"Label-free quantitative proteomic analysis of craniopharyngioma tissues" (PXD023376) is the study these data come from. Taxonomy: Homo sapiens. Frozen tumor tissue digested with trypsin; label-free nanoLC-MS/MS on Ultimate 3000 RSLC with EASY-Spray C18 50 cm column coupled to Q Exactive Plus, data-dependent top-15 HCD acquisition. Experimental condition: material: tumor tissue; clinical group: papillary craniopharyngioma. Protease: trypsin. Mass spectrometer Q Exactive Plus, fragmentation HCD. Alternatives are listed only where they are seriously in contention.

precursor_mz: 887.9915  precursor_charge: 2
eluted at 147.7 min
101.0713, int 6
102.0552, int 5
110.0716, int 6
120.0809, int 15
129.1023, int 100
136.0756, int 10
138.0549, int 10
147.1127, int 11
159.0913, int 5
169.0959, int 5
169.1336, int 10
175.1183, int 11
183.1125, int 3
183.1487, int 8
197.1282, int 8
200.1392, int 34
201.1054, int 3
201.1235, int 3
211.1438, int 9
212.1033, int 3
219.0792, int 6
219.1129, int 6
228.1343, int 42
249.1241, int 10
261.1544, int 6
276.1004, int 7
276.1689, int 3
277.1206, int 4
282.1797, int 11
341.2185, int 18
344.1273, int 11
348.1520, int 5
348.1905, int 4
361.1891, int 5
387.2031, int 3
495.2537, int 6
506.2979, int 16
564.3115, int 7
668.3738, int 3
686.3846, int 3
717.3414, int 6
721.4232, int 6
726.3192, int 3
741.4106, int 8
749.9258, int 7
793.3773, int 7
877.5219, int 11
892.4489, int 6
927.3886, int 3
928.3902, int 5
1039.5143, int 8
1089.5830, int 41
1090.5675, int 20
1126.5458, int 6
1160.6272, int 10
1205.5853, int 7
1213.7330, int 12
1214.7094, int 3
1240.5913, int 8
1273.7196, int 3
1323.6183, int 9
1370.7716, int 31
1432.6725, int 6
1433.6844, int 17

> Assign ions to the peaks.
* 129.1023 = y1-H2O
* 1089.5830 = y11
* 1370.7716 = y14
* 120.0809 = imm F
* 147.1127 = y1
* 282.1797 = int. PLA
* 877.5219 = y9
* 249.1241 = a2
* 1160.6272 = y12
* 741.4106 = y15-NH3++
* 749.9258 = y15++
* 261.1544 = y3
* 721.4232 = y7
* 495.2537 = y5
* 102.0552 = a1
* 277.1206 = b2
* 348.1905 = y4
* 668.3738 = b6-H2O
* 387.2031 = b3-H2O
* 686.3846 = b6
* 1273.7196 = y13

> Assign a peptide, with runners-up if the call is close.
EFKPLAPDGVLLFSGGK
Reliability: 99%

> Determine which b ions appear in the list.
b2 and b6.